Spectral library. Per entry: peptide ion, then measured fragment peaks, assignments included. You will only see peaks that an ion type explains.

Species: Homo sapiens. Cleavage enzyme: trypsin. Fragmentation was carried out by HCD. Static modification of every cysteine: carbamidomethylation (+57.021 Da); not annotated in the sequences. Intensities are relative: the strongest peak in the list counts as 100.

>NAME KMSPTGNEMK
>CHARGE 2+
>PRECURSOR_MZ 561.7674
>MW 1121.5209
101.108,5.2 (a1)
102.055,3.2 (imm E)
104.053,7.5 (imm M)
129.102,100.0 (y1-H2O)
130.086,10.3 (y1-NH3)
147.113,17.0 (y1)
243.116,5.1 (b2-NH3)
244.093,4.4 (internal NE)
260.142,10.4 (b2)
278.153,14.0 (y2)
330.148,2.6 (b3-NH3)
347.175,5.8 (b3)
389.183,4.0 (y3-H2O)
499.214,6.3 (internal PTGNE)
545.271,3.0 (b5)
552.763,2.9 (parent-H2O^2)
553.257,7.4 (parent-NH3^2)
578.261,9.1 (y5)
630.252,3.9 (internal PTGNEM)
679.308,10.3 (y6)
716.339,2.7 (b7)
758.352,3.1 (y7-H2O)
759.333,3.3 (y7-NH3)
776.359,34.9 (y7)
845.381,13.8 (b8)
863.391,54.4 (y8)
976.413,5.3 (b9)
994.431,24.7 (y9)
Confidence: 0.99

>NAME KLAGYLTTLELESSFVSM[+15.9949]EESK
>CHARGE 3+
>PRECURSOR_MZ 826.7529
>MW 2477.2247
120.082,28.7 (imm F)
129.103,22.3 (y1-H2O)
136.076,12.1 (imm Y)
147.113,6.5 (y1)
197.129,5.3 (internal LT-H2O)
207.114,5.5 (internal SF-CO)
215.140,18.4 (internal LT)
234.146,20.7 (y2)
235.108,5.5 (internal SF)
243.135,26.9 (internal LE)
312.157,7.7 (internal LES-H2O)
330.168,4.7 (internal LES)
344.183,6.5 (internal TLE)
345.178,9.5 (y3-H2O)
363.188,8.7 (y3)
364.120,5.6 (internal SM[+15.9949]E)
415.745,9.9 (b8-H2O^2)
472.285,7.2 (b9-H2O^2)
481.290,5.1 (b9^2)
486.723,5.1 (y8^2)
492.232,18.7 (y4)
493.162,7.1 (internal SM[+15.9949]EE)
533.310,18.4 (b5)
536.811,5.5 (b10-H2O^2)
545.813,15.6 (b10^2)
593.351,5.2 (b11-H2O^2)
602.354,10.1 (b11^2)
639.268,21.5 (y5)
646.396,18.7 (b6)
662.301,33.3 (y6-CH4SO)
666.878,12.8 (b12^2)
701.391,4.9 (b13-H2O^2)
708.285,5.7 (y6-H2O)
726.301,100.0 (y6)
729.435,5.8 (b7-H2O)
747.445,13.7 (b7)
761.372,25.9 (y7-CH4SO)
830.484,14.5 (b8-H2O)
848.492,22.8 (b8)
908.441,16.9 (y8-CH4SO)
943.569,5.9 (b9-H2O)
961.578,30.1 (b9)
972.439,41.5 (y8)
995.476,12.6 (y9-CH4SO)
1059.471,30.4 (y9)
1072.602,6.3 (b10-H2O)
1082.506,19.3 (y10-CH4SO)
1090.620,90.5 (b10)
1146.503,45.9 (y10)
1203.707,19.6 (b11)
1211.551,9.2 (y11-CH4SO)
1257.533,7.4 (y11-H2O)
1275.549,18.2 (y11)
1332.753,7.8 (b12)
1488.808,7.8 (b14-H2O)
Confidence: 0.99

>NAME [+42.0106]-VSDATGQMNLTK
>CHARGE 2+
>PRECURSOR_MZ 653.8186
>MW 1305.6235
101.070,5.9 (imm Q)
114.091,100.0 (a1)
129.102,22.5 (y1-H2O)
130.086,9.6 (y1-NH3)
147.113,19.2 (y1)
186.087,4.8 (internal GQ)
187.144,28.2 (internal LT-CO)
201.124,39.4 (a2)
211.108,23.7 (b2-H2O)
215.139,18.7 (internal LT)
229.119,20.7 (b2)
248.161,11.8 (y2)
326.134,23.9 (b3-H2O)
344.146,44.8 (b3)
361.246,7.6 (y3)
415.181,15.1 (b4)
475.287,15.1 (y4)
606.326,15.5 (y5)
791.408,51.9 (y7)
892.457,55.6 (y8)
946.456,7.3 (y9-NH3)
963.492,32.6 (y9)
1078.518,47.2 (y10)
1165.549,40.6 (y11)
Confidence: 0.99